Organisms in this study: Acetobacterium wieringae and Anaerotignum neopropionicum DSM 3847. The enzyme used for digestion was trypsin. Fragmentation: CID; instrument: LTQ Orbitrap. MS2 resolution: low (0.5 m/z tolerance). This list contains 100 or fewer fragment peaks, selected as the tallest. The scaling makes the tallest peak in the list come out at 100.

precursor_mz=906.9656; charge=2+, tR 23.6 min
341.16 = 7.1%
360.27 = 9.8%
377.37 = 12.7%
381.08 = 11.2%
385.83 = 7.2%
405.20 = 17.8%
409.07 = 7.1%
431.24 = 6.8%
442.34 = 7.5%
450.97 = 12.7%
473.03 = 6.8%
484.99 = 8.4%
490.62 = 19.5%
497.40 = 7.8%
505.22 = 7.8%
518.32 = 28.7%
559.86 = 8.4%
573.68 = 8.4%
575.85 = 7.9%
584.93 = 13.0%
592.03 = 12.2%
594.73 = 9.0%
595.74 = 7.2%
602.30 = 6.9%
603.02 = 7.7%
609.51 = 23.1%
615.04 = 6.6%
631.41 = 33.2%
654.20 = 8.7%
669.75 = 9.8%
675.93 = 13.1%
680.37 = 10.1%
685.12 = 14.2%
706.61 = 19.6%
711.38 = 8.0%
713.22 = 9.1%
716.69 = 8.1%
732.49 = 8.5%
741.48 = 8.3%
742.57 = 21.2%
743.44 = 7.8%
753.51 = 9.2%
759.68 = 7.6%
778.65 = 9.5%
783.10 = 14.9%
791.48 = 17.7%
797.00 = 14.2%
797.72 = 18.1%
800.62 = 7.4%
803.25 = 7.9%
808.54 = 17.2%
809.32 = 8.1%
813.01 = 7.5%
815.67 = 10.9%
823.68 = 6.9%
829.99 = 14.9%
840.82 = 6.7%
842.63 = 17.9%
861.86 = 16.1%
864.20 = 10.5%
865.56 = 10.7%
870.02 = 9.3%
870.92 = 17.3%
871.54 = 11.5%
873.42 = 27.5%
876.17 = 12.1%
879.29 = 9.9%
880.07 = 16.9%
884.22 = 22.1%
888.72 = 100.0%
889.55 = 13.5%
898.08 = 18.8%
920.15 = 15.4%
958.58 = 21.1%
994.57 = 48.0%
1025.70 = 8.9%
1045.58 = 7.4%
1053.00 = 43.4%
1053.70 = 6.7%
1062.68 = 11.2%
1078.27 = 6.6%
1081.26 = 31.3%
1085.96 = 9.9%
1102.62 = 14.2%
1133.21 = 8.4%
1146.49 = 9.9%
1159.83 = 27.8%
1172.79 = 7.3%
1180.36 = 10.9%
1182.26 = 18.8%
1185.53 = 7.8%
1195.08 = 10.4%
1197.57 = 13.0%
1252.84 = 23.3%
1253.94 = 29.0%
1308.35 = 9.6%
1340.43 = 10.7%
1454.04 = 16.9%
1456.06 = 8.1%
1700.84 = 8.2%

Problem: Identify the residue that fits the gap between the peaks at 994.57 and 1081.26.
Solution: That is a gap of 86.69, so it matches serine (S) (residue mass 87.03).

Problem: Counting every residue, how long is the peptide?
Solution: Length: 19 residues.

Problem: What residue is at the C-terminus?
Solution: Lysine [K].

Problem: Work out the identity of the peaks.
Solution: b4-H2O+ (341.16), b5+ (473.03), y5+ (505.22), b7+ (631.41), b8+ (732.49), y18++ (871.54), precursor-H2O++ (898.08), y10+ (994.57), y11+ (1081.26)

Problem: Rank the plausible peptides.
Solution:
- ATSVNSATSTSTLSSLSAK (very high, 99%)

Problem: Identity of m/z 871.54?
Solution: The ion y18++ accounts for m/z 871.54: the last 18 residues (TSVNSATSTSTLSSLSAK), charge 2+.

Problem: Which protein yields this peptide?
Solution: Flagellar hook-associated protein 2 (FXB42_08965, A0A5D0WPJ0, Acetobacterium wieringae), residues 2 to 20; the same sequence is also encoded elsewhere (other genes: 1).